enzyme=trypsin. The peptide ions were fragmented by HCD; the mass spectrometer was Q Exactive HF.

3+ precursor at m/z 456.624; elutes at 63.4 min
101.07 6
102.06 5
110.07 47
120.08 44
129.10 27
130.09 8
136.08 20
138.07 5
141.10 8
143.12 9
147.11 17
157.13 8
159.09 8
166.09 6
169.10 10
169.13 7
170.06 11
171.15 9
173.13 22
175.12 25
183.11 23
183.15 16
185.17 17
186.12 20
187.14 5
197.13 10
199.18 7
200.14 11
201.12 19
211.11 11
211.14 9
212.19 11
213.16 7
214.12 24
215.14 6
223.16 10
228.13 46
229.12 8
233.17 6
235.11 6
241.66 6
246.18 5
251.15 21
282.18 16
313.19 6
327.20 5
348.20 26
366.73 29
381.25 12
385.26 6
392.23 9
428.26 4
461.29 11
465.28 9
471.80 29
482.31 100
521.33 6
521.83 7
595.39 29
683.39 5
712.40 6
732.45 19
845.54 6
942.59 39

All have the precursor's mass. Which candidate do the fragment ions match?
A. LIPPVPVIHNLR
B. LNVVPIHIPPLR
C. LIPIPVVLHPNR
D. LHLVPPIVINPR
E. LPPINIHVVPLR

LNVVPIHIPPLR (B). b and y ions matched to peaks: 1 for A, 13 for B, 1 for C, 2 for D and 3 for E.

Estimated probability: 99%
Labelled peaks: {"immonium H": 110.07, "int. VP-CO": 169.13, "y1": 175.12, "int. PI-CO": 183.15, "int. NV-CO": 186.12, "int. VP": 197.13, "a2": 200.14, "b2-NH3": 211.11, "int. PI": 211.14, "int. NV": 214.12, "int. IH-CO": 223.16, "b2": 228.13, "y4++": 241.66, "int. IH": 251.15, "int. NVV": 313.19, "b3": 327.20, "int. PIH": 348.20, "y6++": 366.73, "y3": 385.26, "int. PIHI": 461.29, "y4-NH3": 465.28, "y8++": 471.80, "y4": 482.31, "y9++": 521.33, "y9++ 13C": 521.83, "y5": 595.39, "y6": 732.45, "y7": 845.54, "y8": 942.59}